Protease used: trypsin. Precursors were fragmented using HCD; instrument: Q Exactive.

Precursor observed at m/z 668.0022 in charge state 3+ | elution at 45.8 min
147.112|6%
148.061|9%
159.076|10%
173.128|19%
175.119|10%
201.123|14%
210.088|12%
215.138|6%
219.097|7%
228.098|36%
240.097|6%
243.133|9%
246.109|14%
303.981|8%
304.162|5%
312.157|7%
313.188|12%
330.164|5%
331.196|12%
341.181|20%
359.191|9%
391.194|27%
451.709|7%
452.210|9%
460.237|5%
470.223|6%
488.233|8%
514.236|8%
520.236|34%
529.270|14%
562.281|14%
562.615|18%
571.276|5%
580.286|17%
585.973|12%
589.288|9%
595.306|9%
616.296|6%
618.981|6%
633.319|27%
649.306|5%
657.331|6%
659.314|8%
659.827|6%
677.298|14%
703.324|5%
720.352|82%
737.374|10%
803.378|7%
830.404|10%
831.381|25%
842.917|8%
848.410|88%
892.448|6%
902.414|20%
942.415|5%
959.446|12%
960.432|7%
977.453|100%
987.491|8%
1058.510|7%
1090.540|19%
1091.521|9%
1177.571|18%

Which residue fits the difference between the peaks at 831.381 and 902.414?
A residue mass of 71.037, that of alanine (A), matches the observed gap of 71.033.

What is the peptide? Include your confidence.
RDQNYPGAIAIHHPNVAE (confident, 99%)

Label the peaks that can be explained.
[(148.061, "y1"), (219.097, "y2"), (451.709, "b8(2+)"), (514.236, "b4"), (529.270, "y5"), (649.306, "y6-NH3"), (659.827, "b12-H2O(2+)"), (677.298, "b5"), (737.374, "b13(2+)"), (803.378, "y7"), (831.381, "b7"), (842.917, "b15(2+)"), (892.448, "b16(2+)"), (902.414, "b8"), (987.491, "y9")]